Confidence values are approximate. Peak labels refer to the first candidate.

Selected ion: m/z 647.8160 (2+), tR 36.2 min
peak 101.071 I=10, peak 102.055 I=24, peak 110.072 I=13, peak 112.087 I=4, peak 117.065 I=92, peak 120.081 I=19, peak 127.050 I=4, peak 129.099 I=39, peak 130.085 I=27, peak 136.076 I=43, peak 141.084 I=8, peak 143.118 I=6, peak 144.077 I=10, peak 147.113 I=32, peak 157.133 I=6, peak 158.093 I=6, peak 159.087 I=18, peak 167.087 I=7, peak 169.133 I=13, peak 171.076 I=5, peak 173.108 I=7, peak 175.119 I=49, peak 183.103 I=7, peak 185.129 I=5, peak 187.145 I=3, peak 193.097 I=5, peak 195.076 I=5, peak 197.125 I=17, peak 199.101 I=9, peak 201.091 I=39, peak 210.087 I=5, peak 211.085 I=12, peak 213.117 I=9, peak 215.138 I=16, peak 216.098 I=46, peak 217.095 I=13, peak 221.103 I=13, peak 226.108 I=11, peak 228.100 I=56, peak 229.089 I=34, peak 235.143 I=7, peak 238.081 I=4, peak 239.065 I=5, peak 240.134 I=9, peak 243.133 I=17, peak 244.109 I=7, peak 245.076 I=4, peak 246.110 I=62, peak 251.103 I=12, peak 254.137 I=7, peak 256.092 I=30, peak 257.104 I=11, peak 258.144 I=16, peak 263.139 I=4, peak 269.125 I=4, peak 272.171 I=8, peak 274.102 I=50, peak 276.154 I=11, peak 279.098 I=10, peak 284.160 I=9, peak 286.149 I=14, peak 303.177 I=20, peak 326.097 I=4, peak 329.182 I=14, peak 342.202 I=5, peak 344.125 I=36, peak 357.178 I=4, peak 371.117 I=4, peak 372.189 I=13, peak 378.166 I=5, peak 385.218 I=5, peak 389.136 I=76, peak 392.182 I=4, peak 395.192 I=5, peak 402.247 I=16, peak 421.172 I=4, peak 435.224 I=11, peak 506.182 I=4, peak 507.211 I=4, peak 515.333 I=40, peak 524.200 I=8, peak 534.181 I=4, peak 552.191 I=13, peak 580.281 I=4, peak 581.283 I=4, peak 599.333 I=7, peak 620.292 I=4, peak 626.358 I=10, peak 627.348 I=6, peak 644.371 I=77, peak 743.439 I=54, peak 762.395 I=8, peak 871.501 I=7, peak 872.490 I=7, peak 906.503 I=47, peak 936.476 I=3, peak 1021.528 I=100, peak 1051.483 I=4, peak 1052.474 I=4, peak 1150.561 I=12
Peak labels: 175.12 is y1; 303.18 is y2; 402.25 is y3; 515.33 is y4; 644.37 is y5; 743.44 is y6; 906.50 is y7; 1021.53 is y8; 1150.56 is y9; 274.10 is b2; 552.19 is b4; 158.09 is y1-NH3; 286.15 is y2-NH3; 385.22 is y3-NH3; 626.36 is y5-H2O; 627.35 is y5-NH3; 256.09 is b2-H2O; 371.12 is b3-H2O; 534.18 is b4-H2O; 117.07 is a1; 246.11 is a2; 524.20 is a4; 215.14 is EL-CO internal; 235.14 is YV-CO internal; 243.13 is EL internal; 245.08 is ED internal; 251.10 is DY-CO internal; 263.14 is YV internal; 279.10 is DY internal; 342.20 is VEL internal; 378.17 is DYV internal; 392.18 is YVE internal; 507.21 is EDYV internal; 101.07 is Imm-Q; 102.06 is Imm-E; 112.09 is Imm-R-NH3; 136.08 is Imm-Y
Best match: (cam)-SEDYVELVQR
Match confidence: 0.75
Also possible: SE(cam)DYVELVQR (0.10)
Species: Homo sapiens

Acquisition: Sample origin: Homo sapiens. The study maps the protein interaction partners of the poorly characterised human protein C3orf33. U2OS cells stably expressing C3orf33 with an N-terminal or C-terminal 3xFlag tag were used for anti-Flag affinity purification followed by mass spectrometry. Conditions of this sample: strain: U2OS; material: cells; genotype: stable expression of 3xFlag-tagged C3orf33; treatment: anti-Flag affinity purification; medium: DMEM high glucose with 10% FBS; extract: anti-Flag bead eluate (3xFlag peptide competition). The digesting enzyme was trypsin. Mass spectrometer used: Q Exactive.